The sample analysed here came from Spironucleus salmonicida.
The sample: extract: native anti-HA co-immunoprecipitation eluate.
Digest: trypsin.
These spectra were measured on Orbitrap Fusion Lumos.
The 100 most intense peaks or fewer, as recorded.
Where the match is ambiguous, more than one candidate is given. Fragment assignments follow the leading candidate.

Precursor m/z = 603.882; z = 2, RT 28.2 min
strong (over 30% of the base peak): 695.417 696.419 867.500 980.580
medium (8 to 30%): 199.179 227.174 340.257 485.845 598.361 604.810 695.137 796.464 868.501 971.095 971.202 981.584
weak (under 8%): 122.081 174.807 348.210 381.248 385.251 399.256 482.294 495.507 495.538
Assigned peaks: 385.25 y(3) +PLR, 598.36 y(6) +GGV, 695.42 y(7) +P, 348.21 y(7)²⁺, 796.46 y(8) +T, 867.50 y(9) +A, 980.58 y(10) +I, 227.17 b(2) +II, 340.26 b(3) +I, 199.18 a(2), 399.26 internal-IIAT, 696.42 y(7)+i, 868.50 y(9)+i, 981.58 y(10)+i
Best candidate: IIIATPGGVPLR - 99%
Molecular formula: C56H99N15O14; Monoisotopic mass: 1205.7496 Da; Share of listed intensity explained: 78%; Bond coverage: 6 of 11; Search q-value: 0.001; Order not shown by the fragments: G7-V9, P10-R12